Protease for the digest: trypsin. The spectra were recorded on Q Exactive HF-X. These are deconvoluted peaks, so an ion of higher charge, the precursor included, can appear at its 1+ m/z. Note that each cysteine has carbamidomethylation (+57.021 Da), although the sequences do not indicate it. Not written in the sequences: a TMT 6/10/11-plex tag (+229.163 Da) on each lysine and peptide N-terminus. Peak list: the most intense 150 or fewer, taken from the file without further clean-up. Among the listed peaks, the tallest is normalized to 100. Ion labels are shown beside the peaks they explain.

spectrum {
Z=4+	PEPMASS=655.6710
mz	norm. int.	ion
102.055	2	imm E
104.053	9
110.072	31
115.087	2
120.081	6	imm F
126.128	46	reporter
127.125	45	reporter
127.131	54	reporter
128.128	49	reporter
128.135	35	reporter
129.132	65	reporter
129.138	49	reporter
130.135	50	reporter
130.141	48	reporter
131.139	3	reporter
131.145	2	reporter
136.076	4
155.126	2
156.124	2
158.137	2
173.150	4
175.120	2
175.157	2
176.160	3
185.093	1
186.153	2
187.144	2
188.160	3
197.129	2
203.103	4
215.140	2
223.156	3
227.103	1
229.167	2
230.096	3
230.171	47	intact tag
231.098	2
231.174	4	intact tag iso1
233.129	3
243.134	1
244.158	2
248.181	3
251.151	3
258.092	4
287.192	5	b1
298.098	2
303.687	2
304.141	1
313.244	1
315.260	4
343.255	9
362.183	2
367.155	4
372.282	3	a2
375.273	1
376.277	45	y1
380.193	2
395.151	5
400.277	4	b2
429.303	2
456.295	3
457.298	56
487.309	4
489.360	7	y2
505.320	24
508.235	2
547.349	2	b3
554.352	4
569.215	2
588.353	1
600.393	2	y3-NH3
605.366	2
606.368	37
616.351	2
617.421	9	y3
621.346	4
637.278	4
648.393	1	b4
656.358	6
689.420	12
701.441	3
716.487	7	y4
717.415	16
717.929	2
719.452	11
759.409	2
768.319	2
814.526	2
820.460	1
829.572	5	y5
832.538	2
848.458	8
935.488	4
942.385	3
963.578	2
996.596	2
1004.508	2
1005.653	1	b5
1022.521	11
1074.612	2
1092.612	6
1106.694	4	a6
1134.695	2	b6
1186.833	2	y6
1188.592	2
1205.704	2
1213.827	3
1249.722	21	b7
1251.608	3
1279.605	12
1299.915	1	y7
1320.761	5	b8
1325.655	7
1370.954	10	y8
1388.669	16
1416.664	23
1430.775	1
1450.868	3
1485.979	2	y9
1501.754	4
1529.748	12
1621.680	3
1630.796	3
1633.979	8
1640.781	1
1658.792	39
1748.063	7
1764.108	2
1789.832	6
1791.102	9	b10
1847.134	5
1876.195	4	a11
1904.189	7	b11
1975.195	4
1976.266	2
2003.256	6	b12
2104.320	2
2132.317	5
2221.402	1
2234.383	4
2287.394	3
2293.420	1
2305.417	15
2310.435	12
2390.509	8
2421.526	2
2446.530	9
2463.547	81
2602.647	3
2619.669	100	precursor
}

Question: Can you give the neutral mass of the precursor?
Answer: Mass (neutral) 2618.655 Da, computed as (m/z − 1.00728) × 4.

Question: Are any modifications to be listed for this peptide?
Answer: No reportable modification.

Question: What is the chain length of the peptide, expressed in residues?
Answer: 15 residues in total.

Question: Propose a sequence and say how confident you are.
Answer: GIFTKEDALKLVQLK
Posterior probability: 0.99